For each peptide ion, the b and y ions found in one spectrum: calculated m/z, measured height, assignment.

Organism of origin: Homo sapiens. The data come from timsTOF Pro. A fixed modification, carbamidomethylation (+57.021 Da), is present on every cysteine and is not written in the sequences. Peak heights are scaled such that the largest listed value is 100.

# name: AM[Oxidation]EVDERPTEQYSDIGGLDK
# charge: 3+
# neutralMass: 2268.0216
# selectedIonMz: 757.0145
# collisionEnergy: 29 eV
M/Z|RA [%]|Annotation
1667.685|7|b14
1422.675|2|y13
1302.563|20|b11
1174.505|17|b10
1095.532|17|y10
1045.462|15|b9
1025.982|100|y18²⁺
1004.452|16|b18²⁺
967.473|15|y9
961.461|26|y17²⁺
947.910|26|b17²⁺
911.926|26|y16²⁺
890.888|17|b15²⁺
854.413|20|y15²⁺
847.361|2|b7
834.346|15|b14²⁺
804.410|18|y8
789.892|19|y14²⁺
776.833|28|b13²⁺
733.317|53|b12²⁺
717.378|19|y7
711.841|13|y13²⁺
691.260|19|b6
651.785|26|b11²⁺
602.351|17|y6
587.756|32|b10²⁺
562.218|11|b5
548.269|72|y10²⁺
523.235|17|b9²⁺
489.267|14|y5
484.240|29|y9²⁺
447.191|7|b4
432.245|17|y4
424.184|38|b7²⁺
375.224|22|y3
348.122|95|b3
219.080|21|b2
$$$$

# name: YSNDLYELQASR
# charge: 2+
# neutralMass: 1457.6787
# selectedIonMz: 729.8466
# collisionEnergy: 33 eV
M/Z|RA [%]|Annotation
1295.623|14|y11
1208.591|39|y10
1197.542|33|b10
1126.505|36|b9
1094.548|13|y9
998.447|75|b8
979.521|11|y8
885.362|39|b7
866.437|69|y7
756.320|42|b6
703.373|79|y6
593.257|36|b5
574.331|100|y5
480.173|3|b4
461.247|56|y4
333.188|32|y3
262.151|39|y2
251.103|36|b2
$$$$

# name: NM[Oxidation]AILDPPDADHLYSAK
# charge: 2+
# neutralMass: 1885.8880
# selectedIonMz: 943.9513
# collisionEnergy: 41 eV
M/Z|RA [%]|Annotation
1213.585|27|y11
983.450|80|b9
674.318|97|b6
446.207|100|b4
333.123|40|b3
$$$$

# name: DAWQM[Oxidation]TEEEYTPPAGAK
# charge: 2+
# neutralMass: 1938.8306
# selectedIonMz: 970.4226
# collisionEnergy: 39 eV
M/Z|RA [%]|Annotation
933.468|45|y9
878.335|76|b7
804.425|23|y8
648.245|41|b5
641.362|73|y7
540.314|73|y6
373.151|100|b3
$$$$

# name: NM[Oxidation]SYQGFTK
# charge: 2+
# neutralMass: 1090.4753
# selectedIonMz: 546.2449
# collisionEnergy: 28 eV
M/Z|RA [%]|Annotation
977.440|31|y8
830.404|23|y7
743.372|30|y6
697.261|31|b6
580.309|34|y5
512.181|11|b4
452.250|100|y4
395.229|33|y3
262.086|74|b2
248.160|83|y2
$$$$

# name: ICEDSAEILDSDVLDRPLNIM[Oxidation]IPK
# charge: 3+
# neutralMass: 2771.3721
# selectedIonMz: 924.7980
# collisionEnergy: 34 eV
M/Z|RA [%]|Annotation
1560.710|37|b14
1250.136|61|y22²⁺
1185.615|9|y21²⁺
1135.054|83|b20²⁺
1128.101|88|y20²⁺
1084.585|91|y19²⁺
1049.067|100|y18²⁺
1031.471|42|b9
984.545|85|y17²⁺
941.549|54|y8
928.003|97|y16²⁺
918.387|60|b8
871.461|49|y15²⁺
813.948|46|y14²⁺
805.303|80|b7
676.261|50|b6
663.384|55|y11²⁺
605.224|61|b5
518.192|97|b4
403.165|48|b3
274.122|100|b2
$$$$

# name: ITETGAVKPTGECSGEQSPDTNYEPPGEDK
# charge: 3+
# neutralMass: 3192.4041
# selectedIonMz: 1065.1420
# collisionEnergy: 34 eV
M/Z|RA [%]|Annotation
1184.616|37|b12
1073.484|50|b21²⁺
881.874|100|y16²⁺
873.404|70|b17²⁺
724.812|75|y13²⁺
681.296|87|y12²⁺
642.309|48|y6
573.288|79|b6
448.204|62|y4
$$$$

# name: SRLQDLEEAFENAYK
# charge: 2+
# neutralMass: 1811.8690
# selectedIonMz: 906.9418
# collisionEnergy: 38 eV
M/Z|RA [%]|Annotation
1100.490|43|y9
971.479|68|b8
971.447|100|y8
842.437|31|b7
842.404|78|y7
771.367|24|y6
713.394|55|b6
$$$$

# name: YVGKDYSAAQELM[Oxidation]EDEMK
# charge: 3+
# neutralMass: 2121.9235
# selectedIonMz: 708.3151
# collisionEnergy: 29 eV
M/Z|RA [%]|Annotation
988.916|24|b17²⁺
980.437|100|y17²⁺
923.396|58|b16²⁺
858.875|77|b15²⁺
801.361|56|b14²⁺
736.840|62|b13²⁺
699.300|13|y12²⁺
651.265|51|y5
522.223|55|y4
448.255|89|b4
407.196|45|y3
407.193|90|b7²⁺
$$$$

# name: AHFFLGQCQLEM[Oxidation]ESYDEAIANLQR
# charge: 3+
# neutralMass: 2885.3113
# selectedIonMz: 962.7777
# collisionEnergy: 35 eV
M/Z|RA [%]|Annotation
1179.014|45|b20²⁺
1143.496|47|b19²⁺
1089.493|36|b9
1086.954|79|b18²⁺
1051.435|53|b17²⁺
1029.532|15|y9
963.449|83|y16²⁺
914.505|23|y8
785.463|44|y7
739.831|51|b12²⁺
714.426|33|y6
601.342|33|y5
545.250|64|b9²⁺
530.305|38|y4
503.240|67|b4
457.756|100|y8²⁺
356.172|45|b3
303.178|72|y2
$$$$

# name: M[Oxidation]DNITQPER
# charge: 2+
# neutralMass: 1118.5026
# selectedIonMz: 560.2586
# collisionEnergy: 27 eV
M/Z|RA [%]|Annotation
972.474|100|y8
857.448|10|y7
743.405|59|y6
630.321|90|y5
529.273|75|y4
490.197|82|b4
401.214|79|y3
263.070|93|b2
$$$$